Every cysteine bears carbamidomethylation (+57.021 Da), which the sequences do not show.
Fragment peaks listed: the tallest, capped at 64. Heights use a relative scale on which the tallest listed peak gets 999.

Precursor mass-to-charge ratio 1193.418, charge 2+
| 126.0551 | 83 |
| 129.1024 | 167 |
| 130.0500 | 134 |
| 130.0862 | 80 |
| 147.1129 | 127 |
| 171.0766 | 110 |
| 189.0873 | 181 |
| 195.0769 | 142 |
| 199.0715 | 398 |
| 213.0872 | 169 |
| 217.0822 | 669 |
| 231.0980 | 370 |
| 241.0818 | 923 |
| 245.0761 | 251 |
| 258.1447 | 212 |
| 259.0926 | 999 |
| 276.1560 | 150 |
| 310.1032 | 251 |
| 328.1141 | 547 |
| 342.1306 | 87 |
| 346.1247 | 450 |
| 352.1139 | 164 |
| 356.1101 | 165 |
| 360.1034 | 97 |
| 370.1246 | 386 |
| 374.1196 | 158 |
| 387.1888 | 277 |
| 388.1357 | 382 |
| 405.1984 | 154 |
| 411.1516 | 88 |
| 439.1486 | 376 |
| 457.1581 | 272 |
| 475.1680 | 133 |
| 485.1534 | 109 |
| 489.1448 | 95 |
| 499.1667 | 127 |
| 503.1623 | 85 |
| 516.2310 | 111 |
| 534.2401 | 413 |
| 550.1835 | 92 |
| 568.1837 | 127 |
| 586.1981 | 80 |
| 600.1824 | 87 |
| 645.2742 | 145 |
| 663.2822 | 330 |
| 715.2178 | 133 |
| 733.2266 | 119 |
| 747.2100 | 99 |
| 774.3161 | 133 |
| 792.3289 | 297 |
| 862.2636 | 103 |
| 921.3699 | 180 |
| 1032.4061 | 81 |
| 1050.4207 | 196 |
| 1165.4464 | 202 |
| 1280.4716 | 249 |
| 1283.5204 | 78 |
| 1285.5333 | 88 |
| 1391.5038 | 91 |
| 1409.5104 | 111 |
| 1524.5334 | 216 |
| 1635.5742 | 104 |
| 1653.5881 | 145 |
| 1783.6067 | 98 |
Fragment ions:
mz,ion
129.1024,y1-H2O
130.0862,y1-NH3
147.1129,y1
189.0873,int ES-CO
199.0715,int ES-H2O
217.0822,int ES
231.0980,a2
241.0818,b2-H2O
245.0761,int ED
258.1447,y2-H2O
259.0926,b2
276.1560,y2
328.1141,b3-H2O
346.1247,b3
356.1101,int EED-H2O
360.1034,int DED
370.1246,int EEE-H2O
374.1196,int EED
387.1888,y3-H2O
388.1357,int EEE
405.1984,y3
457.1581,b4-H2O
475.1680,b4
489.1448,int EDED
503.1623,int EEED
516.2310,y4-H2O
534.2401,y4
586.1981,b5-H2O
645.2742,y5-H2O
663.2822,y5
774.3161,y6-H2O
792.3289,y6
921.3699,y7
1032.4061,y8-H2O
1050.4207,y8
1165.4464,y9
1280.4716,y10
1391.5038,y11-H2O
1409.5104,y11
1524.5334,y12
1635.5742,y13-H2O
1653.5881,y13
Peptide: EESEEEEDEDDEEEEEEEK (99%)
Elemental formula: C91H132N20O55 | Calculated monoisotopic mass: 2384.8147 Da | Explained intensity: 79% | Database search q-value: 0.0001 | Protein's organism: Homo sapiens | Residues whose order the peaks leave open: none

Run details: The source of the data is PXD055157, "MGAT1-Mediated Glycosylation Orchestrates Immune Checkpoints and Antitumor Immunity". Organism: Homo sapiens. Recorded for this sample: strain: MDA-MB-468; material: cell lysate; extract: anti-Flag immunopurification, on-bead digest. Digested with trypsin. Acquired on Q Exactive Plus with HCD.